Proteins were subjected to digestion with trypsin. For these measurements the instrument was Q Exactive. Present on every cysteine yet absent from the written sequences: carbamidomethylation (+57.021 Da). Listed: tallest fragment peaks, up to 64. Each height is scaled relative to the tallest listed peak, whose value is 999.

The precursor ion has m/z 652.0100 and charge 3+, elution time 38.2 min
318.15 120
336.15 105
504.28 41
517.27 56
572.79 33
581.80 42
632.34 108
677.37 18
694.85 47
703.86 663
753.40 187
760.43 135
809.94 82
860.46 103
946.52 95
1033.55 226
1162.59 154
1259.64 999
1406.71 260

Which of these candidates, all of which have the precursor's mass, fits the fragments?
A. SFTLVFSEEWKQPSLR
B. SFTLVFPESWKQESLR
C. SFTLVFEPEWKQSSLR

B (SFTLVFPESWKQESLR).

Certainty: near certain, 99%
Peak annotations:
* 336.15 = b3
* 504.28 = y4
* 517.27 = y8²⁺
* 572.79 = y9-H2O²⁺
* 581.80 = y9²⁺
* 632.34 = y5
* 677.37 = b6-H2O
* 694.85 = y11-H2O²⁺
* 703.86 = y11²⁺
* 753.40 = y12²⁺
* 760.43 = y6
* 809.94 = y13²⁺
* 860.46 = y14²⁺
* 946.52 = y7
* 1033.55 = y8
* 1162.59 = y9
* 1259.64 = y10
* 1406.71 = y11